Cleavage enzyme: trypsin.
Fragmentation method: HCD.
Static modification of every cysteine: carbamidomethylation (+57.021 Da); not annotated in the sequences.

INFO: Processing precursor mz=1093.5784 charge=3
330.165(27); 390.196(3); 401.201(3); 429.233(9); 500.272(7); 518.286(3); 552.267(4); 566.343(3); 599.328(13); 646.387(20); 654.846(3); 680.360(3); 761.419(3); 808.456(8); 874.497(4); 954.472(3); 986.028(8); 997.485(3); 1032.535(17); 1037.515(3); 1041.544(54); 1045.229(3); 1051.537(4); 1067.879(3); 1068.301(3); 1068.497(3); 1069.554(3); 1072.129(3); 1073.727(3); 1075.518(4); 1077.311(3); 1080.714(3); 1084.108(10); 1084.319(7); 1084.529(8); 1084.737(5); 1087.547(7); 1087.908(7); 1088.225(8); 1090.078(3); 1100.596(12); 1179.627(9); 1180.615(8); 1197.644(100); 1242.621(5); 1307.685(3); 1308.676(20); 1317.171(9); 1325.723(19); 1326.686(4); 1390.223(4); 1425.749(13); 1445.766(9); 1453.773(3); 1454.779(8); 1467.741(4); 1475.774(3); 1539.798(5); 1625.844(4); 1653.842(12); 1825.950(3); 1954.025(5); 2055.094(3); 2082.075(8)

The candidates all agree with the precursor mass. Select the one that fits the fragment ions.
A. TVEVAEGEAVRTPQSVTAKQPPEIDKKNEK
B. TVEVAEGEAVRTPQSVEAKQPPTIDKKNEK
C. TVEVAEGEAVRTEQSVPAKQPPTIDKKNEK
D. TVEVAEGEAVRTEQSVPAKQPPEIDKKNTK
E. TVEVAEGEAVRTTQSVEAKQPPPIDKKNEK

Answer: A (TVEVAEGEAVRTPQSVTAKQPPEIDKKNEK).

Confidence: almost certain
Assigned peaks:
- y3, 390.196
- y4, 518.286
- y5, 646.387
- y6, 761.419
- y7, 874.497
- y9, 1100.596
- y10, 1197.644
- y10++, 599.328
- y11, 1325.723
- y12, 1453.773
- y25++, 1390.223
- y26++, 1425.749
- y28++, 1539.798
- b3, 330.165
- b4, 429.233
- b5, 500.272
- b12, 1242.621
- b14, 1467.741
- b16, 1653.842
- b18, 1825.950
- b19, 1954.025
- b20, 2082.075
- b20++, 1041.544
- b21++, 1090.078
- b25++, 1317.171
- y10-H2O, 1179.627
- y10-NH3, 1180.615
- y11-H2O, 1307.685
- y11-NH3, 1308.676
- y11-NH3++, 654.846
- b20-H2O++, 1032.535
- a16, 1625.844
- p-NH3+++, 1087.908
- internal PPEID, 552.267
- internal PPEIDK, 680.360